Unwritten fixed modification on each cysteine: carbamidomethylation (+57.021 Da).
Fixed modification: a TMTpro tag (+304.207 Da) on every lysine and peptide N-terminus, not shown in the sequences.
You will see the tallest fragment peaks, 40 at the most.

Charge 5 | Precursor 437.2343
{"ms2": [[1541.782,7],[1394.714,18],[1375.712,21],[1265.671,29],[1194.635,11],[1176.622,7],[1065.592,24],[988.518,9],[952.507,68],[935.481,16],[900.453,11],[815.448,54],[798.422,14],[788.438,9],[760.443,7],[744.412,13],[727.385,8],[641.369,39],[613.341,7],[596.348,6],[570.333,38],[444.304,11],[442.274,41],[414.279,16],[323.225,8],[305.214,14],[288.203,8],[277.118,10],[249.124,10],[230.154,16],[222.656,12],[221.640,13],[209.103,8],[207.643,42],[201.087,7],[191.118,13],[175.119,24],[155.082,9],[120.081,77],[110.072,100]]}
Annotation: 110.072 imm H, 120.081 imm F, 175.119 y1+, 201.087 internal EA, 209.103 internal HA, 221.640 b1++, 222.656 y3++, 249.124 internal FE-CO, 277.118 internal FE, 288.203 y2+, 305.214 whole tag, 414.279 a1+, 442.274 b1+, 444.304 y3+, 570.333 b2+, 613.341 y5-NH3+, 641.369 b3+, 727.385 y6-NH3+, 744.412 y6+, 760.443 a4+, 788.438 b4+, 798.422 y7-NH3+, 815.448 y7+, 900.453 b5-NH3+, 935.481 y8-NH3+, 952.507 y8+, 988.518 b6+, 1065.592 y9+, 1176.622 y10-H2O+, 1194.635 y10+, 1265.671 y11+, 1394.714 y12+, 1541.782 y13+
Best hit: HQAFEAELHANADRIR [confident, 99%]
Modified residues: only the fixed ones; Cleavages seen: 13 of 15; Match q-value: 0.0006; Protein match: Spectrin alpha chain, non-erythrocytic 1 (SPTAN1, Q13813); Residues: 1592-1607; Observed mass: 2181.135 Da; Order taken from the database: N11-D13

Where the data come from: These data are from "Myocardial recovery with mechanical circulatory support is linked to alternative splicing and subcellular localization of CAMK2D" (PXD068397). The sample comes from Homo sapiens. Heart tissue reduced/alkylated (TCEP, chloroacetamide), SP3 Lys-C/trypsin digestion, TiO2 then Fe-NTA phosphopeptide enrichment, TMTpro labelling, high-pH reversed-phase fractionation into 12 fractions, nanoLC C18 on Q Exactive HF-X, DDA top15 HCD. Protease: trypsin. MS instrument: Q Exactive HF-X. These are deconvoluted peaks, so an ion of higher charge, the precursor included, can appear at its 1+ m/z.